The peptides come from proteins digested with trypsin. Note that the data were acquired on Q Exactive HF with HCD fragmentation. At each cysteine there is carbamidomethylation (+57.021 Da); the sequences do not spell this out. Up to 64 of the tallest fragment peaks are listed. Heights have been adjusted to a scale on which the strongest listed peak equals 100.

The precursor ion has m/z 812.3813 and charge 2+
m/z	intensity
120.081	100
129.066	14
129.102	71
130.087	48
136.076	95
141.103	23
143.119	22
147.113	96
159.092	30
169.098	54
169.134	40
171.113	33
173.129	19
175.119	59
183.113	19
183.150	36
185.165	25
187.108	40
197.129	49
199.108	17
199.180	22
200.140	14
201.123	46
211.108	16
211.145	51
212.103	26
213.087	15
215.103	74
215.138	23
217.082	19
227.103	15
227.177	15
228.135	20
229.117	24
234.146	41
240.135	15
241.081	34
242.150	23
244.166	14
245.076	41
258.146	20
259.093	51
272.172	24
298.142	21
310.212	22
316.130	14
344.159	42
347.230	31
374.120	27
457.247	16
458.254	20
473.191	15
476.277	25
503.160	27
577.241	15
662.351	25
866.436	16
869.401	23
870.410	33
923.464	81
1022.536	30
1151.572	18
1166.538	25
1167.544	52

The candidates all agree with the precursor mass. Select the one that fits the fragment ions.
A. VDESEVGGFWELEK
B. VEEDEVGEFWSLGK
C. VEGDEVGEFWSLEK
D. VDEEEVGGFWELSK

(D)

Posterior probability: 99%
Peaks accounted for: 120.08 = imm. F, 129.10 = y1-H2O, 130.09 = y1-NH3, 147.11 = y1, 159.09 = imm. W, 187.11 = a2, 215.10 = b2, 234.15 = y2, 347.23 = y3, 374.12 = int DEE, 458.25 = y4-H2O, 473.19 = b4, 476.28 = y4, 503.16 = int DEEE, 662.35 = y5, 866.44 = y7, 923.46 = y8, 1022.54 = y9, 1151.57 = y10